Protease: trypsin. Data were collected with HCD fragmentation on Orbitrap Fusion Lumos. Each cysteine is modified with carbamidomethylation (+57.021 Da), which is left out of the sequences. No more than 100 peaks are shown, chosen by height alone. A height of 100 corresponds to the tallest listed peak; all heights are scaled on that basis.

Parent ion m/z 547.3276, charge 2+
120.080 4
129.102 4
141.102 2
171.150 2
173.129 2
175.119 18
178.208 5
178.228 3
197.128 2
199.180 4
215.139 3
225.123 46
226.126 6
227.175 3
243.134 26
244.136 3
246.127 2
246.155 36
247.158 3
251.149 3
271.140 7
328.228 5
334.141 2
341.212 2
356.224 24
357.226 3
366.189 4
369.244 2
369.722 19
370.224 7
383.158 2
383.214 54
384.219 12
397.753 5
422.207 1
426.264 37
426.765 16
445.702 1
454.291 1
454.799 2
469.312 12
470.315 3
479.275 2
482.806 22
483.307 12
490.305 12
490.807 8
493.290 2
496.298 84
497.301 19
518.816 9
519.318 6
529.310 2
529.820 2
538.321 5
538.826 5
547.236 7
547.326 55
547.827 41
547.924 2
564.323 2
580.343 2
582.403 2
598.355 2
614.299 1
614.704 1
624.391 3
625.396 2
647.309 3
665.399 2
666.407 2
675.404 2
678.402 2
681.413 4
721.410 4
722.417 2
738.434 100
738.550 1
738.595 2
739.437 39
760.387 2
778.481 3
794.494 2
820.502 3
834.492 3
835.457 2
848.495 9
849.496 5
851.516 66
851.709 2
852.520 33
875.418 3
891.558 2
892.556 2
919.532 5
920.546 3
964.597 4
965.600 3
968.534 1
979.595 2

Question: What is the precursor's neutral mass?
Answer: 1092.641 Da [(m/z − 1.00728) × 2].

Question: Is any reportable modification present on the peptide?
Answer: Yes. Reportable: acetylation on the N-terminus and a diglycine remnant of ubiquitin on K4.

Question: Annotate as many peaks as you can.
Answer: 175.119 = y1 | 246.155 = y2 | 383.214 = y3 | 496.298 = y4 | 738.434 = y5 | 369.722 = y5^2 | 851.516 = y6 | 426.264 = y6^2 | 964.597 = y7 | 482.806 = y7^2 | 243.134 = b2 | 598.355 = b4 | 848.495 = b6 | 919.532 = b7 | 366.189 = y3-NH3 | 479.275 = y4-NH3 | 721.410 = y5-NH3 | 834.492 = y6-NH3 | 225.123 = b2-H2O | 580.343 = b4-H2O | 215.139 = a2 | 820.502 = a6 | 538.321 = precursor-H2O^2 | 547.326 = precursor^2 | 199.180 = int(IL-CO) | 227.175 = int(IL) | 251.149 = int(IH) | 469.312 = int(ILK(gg)) | 493.290 = int(K(gg)IH) | 564.323 = int(K(gg)IHA) | 226.126 = b2-H2O+i | 244.136 = b2+i | 247.158 = y2+i | 370.224 = y5^2+i | 384.219 = y3+i | 426.765 = y6^2+i | 470.315 = int(ILK(gg))+i | 483.307 = y7^2+i | 497.301 = y4+i | 538.826 = precursor-H2O^2+i | 547.827 = precursor^2+i | 722.417 = y5-NH3+i | 739.437 = y5+i | 849.496 = b6+i | 852.520 = y6+i | 965.600 = y7+i

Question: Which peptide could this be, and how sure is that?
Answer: (ac)-SILK(gg)IHAR
Match probability: 0.99
Runners-up: none found

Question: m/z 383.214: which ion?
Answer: The peak at m/z 383.214 belongs to y3, i.e. the last 3 residues (HAR), charge 1+.

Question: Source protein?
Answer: Alpha-enolase (ENO1, P06733), residues 2 to 9.

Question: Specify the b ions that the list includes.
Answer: b2, b4, b6 and b7.